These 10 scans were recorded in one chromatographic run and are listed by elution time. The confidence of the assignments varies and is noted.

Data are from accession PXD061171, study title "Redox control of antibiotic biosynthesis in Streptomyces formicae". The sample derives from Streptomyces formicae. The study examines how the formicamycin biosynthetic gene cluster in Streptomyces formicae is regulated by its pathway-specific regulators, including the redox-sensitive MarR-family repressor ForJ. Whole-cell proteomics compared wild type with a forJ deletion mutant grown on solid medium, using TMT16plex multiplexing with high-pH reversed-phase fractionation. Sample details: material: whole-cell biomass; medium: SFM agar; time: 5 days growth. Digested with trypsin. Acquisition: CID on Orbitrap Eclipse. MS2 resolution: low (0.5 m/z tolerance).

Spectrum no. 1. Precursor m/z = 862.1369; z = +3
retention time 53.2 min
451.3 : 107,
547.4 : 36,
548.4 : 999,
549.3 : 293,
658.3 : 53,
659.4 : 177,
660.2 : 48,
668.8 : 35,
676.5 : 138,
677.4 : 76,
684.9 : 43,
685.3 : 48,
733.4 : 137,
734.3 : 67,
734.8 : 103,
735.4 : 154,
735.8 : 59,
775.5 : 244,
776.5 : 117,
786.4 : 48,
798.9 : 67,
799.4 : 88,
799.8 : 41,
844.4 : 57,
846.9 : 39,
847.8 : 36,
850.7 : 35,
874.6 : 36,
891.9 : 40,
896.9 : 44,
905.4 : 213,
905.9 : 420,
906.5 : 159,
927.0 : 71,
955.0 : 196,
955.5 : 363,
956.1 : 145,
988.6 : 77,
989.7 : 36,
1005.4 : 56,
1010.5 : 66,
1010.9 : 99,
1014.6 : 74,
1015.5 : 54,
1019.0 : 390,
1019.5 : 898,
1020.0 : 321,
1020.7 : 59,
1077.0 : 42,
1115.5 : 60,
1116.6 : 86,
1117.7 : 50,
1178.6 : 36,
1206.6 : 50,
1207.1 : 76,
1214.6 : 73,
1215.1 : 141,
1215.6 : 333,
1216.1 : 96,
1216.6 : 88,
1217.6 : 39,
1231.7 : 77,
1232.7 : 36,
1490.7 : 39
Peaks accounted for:
451.3  y1
548.4  y2
676.5  y3
775.5  y4
874.6  y5
988.6  y6
1116.6  y7
1231.7  y8
684.9  y9++
547.4  b3
733.4  b5
1014.6  b8
1115.5  b9
734.8  b12++
799.4  b13++
905.9  b15++
955.5  b16++
1019.0  b17++
659.4  y3-NH3
846.9  b14-H2O++
549.3  y2 13C
660.2  y3-NH3 13C
734.3  b5 13C
776.5  y4 13C
989.7  y6 13C
1015.5  b8 13C
1117.7  y7 13C
1232.7  y8 13C
Proposed peptide: (tmtpro)-GANGQ(deam)PALTTHDQNVVQPK(tmtpro)
ID confidence: 0.35
Could also be: (tmtpro)-GAN(deam)GQPALTTHDQNVVQPK(tmtpro) - 0.10
The peaks do not settle the modification site.

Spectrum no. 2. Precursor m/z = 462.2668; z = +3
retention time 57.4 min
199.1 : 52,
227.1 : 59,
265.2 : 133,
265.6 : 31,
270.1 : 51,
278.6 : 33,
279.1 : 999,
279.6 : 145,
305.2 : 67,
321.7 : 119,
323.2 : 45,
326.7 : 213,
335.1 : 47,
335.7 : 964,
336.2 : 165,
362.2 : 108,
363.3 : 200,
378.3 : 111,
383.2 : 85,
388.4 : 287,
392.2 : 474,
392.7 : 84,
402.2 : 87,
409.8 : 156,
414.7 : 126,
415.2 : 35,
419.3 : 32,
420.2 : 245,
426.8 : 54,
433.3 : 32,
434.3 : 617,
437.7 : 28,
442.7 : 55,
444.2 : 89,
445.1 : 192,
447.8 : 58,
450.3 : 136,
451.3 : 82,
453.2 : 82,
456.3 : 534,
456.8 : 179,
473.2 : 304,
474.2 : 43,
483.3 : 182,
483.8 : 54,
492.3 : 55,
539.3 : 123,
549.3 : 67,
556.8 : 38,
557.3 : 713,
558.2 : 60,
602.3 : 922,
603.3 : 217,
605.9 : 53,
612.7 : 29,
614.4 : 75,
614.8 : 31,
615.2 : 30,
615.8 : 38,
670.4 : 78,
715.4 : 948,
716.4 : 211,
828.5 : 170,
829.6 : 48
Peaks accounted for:
402.2  y3
473.2  y4
602.3  y5
715.4  y6
828.5  y7
414.7  y7++
420.2  b1
557.3  b2
279.1  b2++
670.4  b3
335.7  b3++
392.7  b4++
456.8  b5++
492.3  b6++
549.3  b7++
605.9  b8++
539.3  b2-H2O
383.2  b4-H2O++
483.3  y8++ or b6-H2O++
456.3  precursor-H2O+++
474.2  y4 13C
558.2  b2 13C
603.3  y5 13C
716.4  y6 13C
829.6  y7 13C
Proposed peptide: (tmtpro)-N(deam)HLLEANLR
ID confidence: 0.98
Modifications: a TMTpro tag on the N-terminus and deamidation on N1; Chemical formula: C54[13C]7H102N16[15N]2O18; Calculated monoisotopic mass: 1383.7795 Da; Explained intensity: 64%; Cleavages seen: 8 of 8

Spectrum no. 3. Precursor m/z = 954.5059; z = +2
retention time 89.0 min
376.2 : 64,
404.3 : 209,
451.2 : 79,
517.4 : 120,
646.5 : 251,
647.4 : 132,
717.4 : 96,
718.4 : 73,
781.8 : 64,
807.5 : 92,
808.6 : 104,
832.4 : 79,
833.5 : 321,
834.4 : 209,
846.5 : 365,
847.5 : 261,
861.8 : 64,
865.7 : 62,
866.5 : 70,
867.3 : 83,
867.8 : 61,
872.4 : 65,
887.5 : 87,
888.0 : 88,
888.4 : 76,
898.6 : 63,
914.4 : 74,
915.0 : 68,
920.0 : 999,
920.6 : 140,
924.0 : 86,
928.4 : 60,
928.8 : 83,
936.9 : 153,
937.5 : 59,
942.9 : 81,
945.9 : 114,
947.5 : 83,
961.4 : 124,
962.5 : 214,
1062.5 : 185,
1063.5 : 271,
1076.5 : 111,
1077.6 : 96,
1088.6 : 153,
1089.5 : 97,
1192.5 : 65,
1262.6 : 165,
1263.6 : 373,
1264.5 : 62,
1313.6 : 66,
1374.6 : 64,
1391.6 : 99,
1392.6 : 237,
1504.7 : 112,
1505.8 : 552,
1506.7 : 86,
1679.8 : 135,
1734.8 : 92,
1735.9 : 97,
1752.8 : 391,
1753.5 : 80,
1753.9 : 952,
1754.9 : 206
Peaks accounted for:
717.4  y7
846.5  y8
961.4  y9
1076.5  y10
1262.6  y11
1391.6  y12
1504.7  y13
404.3  b1
517.4  b2
646.5  b3
832.4  b4
947.5  b5
1062.5  b6
1374.6  y12-NH3
376.2  a1
647.4  b3 13C
1077.6  y10 13C
Proposed peptide: (tmtpro)-VLEWDDESSLAALR
ID confidence: 0.99
Modifications: a TMTpro tag on the N-terminus; Chemical formula: C78[13C]7H135N19[15N]2O28; Calculated monoisotopic mass: 1906.9961 Da; Explained intensity: 23%; Cleavages seen: 7 of 13

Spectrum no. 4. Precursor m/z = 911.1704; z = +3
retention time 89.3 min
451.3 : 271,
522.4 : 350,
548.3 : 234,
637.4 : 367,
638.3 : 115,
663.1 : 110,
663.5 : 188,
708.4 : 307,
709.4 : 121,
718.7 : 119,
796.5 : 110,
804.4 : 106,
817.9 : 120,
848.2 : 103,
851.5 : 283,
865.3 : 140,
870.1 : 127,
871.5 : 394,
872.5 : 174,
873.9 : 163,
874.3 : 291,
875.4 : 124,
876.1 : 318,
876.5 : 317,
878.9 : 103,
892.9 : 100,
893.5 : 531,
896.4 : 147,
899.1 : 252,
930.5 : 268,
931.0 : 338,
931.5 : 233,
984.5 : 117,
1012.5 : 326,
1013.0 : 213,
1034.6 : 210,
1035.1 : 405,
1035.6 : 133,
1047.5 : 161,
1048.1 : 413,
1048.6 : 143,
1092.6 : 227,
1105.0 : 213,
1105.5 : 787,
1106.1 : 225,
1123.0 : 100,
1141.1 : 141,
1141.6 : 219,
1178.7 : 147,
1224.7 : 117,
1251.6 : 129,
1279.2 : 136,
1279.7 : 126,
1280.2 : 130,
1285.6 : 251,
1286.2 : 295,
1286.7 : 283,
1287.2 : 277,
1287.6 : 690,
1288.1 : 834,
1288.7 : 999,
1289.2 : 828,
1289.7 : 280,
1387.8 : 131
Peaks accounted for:
451.3  y1
522.4  y2
637.4  y3
708.4  y4
871.5  y5
984.5  y6
1034.6  y16++
1092.6  y17++
548.3  b3
663.5  b4
1288.7  b10
817.9  b13++
873.9  b14++
931.0  b15++
1012.5  b16++
1048.1  b17++
1105.5  b18++
638.3  y3 13C
709.4  y4 13C
872.5  y5 13C
Proposed peptide: (tmtpro)-AGDDSARPTIFPTLLYADAK(tmtpro) selected as M+1
ID confidence: 0.99
Modifications: a TMTpro tag on the N-terminus and a TMTpro tag on K20; Chemical formula: C111[13C]14H198N26[15N]4O37; Calculated monoisotopic mass: 2729.4885 Da; Explained intensity: 37%; Cleavages seen: 10 of 19

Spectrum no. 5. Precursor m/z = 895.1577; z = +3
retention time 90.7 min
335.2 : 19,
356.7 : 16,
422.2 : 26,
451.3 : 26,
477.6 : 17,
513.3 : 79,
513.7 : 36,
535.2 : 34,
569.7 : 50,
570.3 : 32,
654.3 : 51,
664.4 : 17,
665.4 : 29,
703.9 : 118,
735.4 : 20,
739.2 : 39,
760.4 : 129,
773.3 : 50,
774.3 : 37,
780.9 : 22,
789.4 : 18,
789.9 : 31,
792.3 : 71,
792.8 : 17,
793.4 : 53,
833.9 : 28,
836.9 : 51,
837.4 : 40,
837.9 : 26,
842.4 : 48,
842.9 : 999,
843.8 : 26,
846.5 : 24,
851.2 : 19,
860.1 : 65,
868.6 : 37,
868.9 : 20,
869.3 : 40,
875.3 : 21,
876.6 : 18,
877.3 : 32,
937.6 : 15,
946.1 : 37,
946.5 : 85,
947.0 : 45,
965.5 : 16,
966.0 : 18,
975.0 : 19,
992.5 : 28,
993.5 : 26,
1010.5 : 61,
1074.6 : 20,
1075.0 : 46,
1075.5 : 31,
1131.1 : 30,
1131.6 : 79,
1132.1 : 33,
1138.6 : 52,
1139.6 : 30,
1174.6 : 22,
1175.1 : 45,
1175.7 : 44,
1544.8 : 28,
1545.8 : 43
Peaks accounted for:
335.2  y2
422.2  y3
535.2  y4
735.4  y6
792.3  y7
992.5  y9
1544.8  y15
570.3  b3
513.3  b8++
1138.6  b9
739.2  b13++
946.5  b17++
1074.6  b20++
1131.1  b21++
1174.6  b22++
1139.6  b9 13C
Proposed peptide: (tmtpro)-GHAAAIEALPAGLTLVTGAELSC(cam)R selected as M+1
ID confidence: 0.99
Modifications: a TMTpro tag on the N-terminus and carbamidomethylation on C23; Chemical formula: C110[13C]7H197N31[15N]2O36S; Calculated monoisotopic mass: 2681.4495 Da; Explained intensity: 18%; Cleavages seen: 10 of 23

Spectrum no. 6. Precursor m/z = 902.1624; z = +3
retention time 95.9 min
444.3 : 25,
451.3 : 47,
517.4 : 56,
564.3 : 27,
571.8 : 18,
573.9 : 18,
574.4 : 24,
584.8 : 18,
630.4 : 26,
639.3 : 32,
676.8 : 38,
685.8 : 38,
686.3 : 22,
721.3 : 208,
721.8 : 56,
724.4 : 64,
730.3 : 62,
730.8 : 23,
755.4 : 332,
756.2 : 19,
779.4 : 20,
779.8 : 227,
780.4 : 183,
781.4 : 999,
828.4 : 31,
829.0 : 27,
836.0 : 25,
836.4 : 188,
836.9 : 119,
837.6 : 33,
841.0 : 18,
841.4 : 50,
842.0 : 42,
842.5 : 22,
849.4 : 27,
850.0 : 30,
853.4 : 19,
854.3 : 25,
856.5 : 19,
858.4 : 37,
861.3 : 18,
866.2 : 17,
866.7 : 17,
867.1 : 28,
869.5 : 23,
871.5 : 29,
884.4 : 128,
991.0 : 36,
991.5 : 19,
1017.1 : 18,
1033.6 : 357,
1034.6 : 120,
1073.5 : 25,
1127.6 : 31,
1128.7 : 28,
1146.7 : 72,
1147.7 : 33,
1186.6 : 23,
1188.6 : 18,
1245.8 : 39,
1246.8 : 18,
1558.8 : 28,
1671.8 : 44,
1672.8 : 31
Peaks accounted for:
451.3  y1
564.3  y2
724.4  y3
1033.6  y6
517.4  y6++
1146.7  y7
1245.8  y8
1186.6  b9
730.3  b12++
1558.8  b13
779.8  b13++
1671.8  b14
836.4  b14++
991.0  b17++
1127.6  b19++
685.8  b11-H2O++
721.3  b12-H2O++
871.5  a6
1034.6  y6 13C
1147.7  y7 13C
1246.8  y8 13C
1672.8  b14 13C
Proposed peptide: (tmtpro)-SDAYTGDTATTAVLPVLC(cam)LK(tmtpro)
ID confidence: 0.90
Modifications: a TMTpro tag on the N-terminus, carbamidomethylation on C18 and a TMTpro tag on K20; Chemical formula: C107[13C]14H200N24[15N]4O38S; Calculated monoisotopic mass: 2703.4650 Da; Explained intensity: 40%; Cleavages seen: 7 of 19

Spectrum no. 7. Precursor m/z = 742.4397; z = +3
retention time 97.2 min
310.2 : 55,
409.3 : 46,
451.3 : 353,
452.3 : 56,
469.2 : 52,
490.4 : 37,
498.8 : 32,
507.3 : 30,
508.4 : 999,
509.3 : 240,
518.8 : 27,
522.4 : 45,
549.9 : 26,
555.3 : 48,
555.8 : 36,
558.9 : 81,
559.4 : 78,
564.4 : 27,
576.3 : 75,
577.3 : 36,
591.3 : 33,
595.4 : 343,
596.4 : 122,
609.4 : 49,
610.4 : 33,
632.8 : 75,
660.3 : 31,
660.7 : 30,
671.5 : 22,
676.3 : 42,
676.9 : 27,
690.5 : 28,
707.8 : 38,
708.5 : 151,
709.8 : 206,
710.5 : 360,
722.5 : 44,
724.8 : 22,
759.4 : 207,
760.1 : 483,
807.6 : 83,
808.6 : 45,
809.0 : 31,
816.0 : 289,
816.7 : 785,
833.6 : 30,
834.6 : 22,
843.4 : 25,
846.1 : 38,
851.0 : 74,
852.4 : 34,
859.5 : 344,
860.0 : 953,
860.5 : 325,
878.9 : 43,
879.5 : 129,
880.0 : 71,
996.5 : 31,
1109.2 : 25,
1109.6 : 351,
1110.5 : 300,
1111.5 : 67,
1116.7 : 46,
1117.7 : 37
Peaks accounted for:
451.3  y1
508.4  y2
595.4  y3
708.5  y4
807.6  y5
1116.7  y8
558.9  y8++
996.5  b6
1109.6  b7
709.8  b10++
759.4  b11++
816.0  b12++
860.0  b13++
490.4  y2-H2O
690.5  y4-H2O
879.5  b14-H2O++ or b14-NH3++
452.3  y1 13C
509.3  y2 13C
596.4  y3 13C
808.6  y5 13C
1110.5  b7 13C
1117.7  y8 13C
Proposed peptide: (tmtpro)-N(deam)YIDQGIPLVVLSGK(tmtpro)
ID confidence: 0.85
Could also be: (tmtpro)-NYIDQ(deam)GIPLVVLSGK(tmtpro) - 0.05
The peaks do not settle the modification site.
Modifications: a TMTpro tag on the N-terminus, deamidation on N1 and a TMTpro tag on K15; Chemical formula: C90[13C]14H171N19[15N]4O29; Calculated monoisotopic mass: 2224.2964 Da; Explained intensity: 57%; Cleavages seen: 7 of 14

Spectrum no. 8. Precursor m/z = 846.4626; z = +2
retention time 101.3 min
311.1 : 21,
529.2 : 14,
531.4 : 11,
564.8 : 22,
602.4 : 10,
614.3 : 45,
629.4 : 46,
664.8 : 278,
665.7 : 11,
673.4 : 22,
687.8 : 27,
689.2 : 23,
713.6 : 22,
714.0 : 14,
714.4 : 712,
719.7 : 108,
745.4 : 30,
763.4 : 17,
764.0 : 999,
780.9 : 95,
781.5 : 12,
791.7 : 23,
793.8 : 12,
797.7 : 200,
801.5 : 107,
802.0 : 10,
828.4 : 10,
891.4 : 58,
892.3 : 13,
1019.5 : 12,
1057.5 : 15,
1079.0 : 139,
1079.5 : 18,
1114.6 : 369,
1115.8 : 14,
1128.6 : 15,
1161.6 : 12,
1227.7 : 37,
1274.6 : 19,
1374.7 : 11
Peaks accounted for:
891.4  y8
531.4  b2
673.4  b4
801.5  b5
1128.6  b8
1227.7  b9
1374.7  b10
892.3  y8 13C
Proposed peptide: (tmtpro)-IIAAQPDDVFDAL
ID confidence: 0.90
Modifications: a TMTpro tag on the N-terminus; Chemical formula: C71[13C]7H123N15[15N]2O24; Calculated monoisotopic mass: 1690.9102 Da; Explained intensity: 8%; Cleavages seen: 6 of 12

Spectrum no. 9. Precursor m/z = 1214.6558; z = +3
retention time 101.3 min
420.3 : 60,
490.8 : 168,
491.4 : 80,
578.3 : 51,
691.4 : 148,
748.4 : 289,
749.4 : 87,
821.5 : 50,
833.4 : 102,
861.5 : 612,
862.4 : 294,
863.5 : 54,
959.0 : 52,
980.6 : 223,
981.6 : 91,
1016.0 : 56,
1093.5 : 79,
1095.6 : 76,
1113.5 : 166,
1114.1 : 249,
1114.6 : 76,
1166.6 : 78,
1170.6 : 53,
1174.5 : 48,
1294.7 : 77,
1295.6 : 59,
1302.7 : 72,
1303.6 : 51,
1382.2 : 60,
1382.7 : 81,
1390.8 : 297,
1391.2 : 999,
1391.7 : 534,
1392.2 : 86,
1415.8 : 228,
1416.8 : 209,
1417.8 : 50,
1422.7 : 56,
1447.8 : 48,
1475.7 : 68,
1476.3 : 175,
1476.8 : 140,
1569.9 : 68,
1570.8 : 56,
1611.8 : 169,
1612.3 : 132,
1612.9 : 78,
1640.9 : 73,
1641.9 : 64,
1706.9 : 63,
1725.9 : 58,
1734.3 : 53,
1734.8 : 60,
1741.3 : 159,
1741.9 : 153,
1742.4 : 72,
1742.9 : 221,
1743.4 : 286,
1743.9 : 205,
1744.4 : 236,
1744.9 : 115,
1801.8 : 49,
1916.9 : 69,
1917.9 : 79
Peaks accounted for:
980.6  y6
490.8  y6++
1095.6  y7
1166.6  y8
1294.7  y9
1422.7  y10
1569.9  y11
1640.9  y12
1916.9  y14
959.0  y14++
1114.1  y17++
1391.2  y22++
1447.8  y23++
1475.7  y24++
420.3  b1
578.3  b3
691.4  b4
748.4  b5
861.5  b6
1302.7  b10
1415.8  b11
1611.8  b13
1706.9  b14-H2O
833.4  a6
749.4  b5 13C
862.4  b6 13C
981.6  y6 13C
1295.6  y9 13C
1303.6  b10 13C
1416.8  b11 13C
1570.8  y11 13C
1641.9  y12 13C
1917.9  y14 13C
Proposed peptide: (tmtpro)-DTGIGIPSEQLPVIFEAFQQADGTTNRK(tmtpro) selected as M+1
ID confidence: 0.70
Could also be: (tmtpro)-DTGIGIPSEQ(deam)LPVIFEAFQQADGTTNRK(tmtpro) - 0.15; (tmtpro)-DTGIGIPSEQLPVIFEAFQ(deam)QADGTTNRK(tmtpro) - 0.05; (tmtpro)-DTGIGIPSEQLPVIFEAFQQ(deam)ADGTTNRK(tmtpro) - 0.05
Deamidation and a 13C precursor both add about 1 Da.

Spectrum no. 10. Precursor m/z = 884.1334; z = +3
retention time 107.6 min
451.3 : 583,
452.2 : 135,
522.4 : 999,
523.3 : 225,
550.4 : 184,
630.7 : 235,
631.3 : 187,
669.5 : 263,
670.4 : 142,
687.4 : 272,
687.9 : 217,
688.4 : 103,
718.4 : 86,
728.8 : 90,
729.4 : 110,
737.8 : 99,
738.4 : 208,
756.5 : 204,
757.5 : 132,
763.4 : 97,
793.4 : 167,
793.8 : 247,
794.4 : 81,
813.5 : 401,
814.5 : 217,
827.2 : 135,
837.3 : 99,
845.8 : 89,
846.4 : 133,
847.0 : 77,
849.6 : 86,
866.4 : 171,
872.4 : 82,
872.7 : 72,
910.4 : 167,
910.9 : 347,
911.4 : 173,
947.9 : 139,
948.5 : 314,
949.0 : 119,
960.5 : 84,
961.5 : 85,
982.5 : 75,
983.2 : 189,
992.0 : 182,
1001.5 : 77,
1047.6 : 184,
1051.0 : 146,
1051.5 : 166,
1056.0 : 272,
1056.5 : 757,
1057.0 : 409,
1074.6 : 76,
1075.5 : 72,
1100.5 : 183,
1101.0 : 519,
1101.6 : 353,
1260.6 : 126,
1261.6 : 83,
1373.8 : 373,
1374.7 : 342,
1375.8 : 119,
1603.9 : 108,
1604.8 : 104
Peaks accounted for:
451.3  y1
522.4  y2
669.5  y3
756.5  y4
813.5  y5
960.5  y6
1047.6  y7
718.4  b5
1074.6  b9
1260.6  b11
1373.8  b12
737.8  b13++
1603.9  b14
845.8  b15++
947.9  b17++
992.0  b18++
1101.0  b20++
982.5  b18-H2O++
452.2  y1 13C
523.3  y2 13C
670.4  y3 13C
814.5  y5 13C
1261.6  b11 13C
1374.7  b12 13C
1604.8  b14 13C
Proposed peptide: (tmtpro)-AADGVGDLADAITESFGSFAK(tmtpro)
ID confidence: 0.99
Modifications: a TMTpro tag on the N-terminus and a TMTpro tag on K21; Chemical formula: C105[13C]14H186N24[15N]4O39; Calculated monoisotopic mass: 2649.3783 Da; Explained intensity: 45%; Cleavages seen: 12 of 20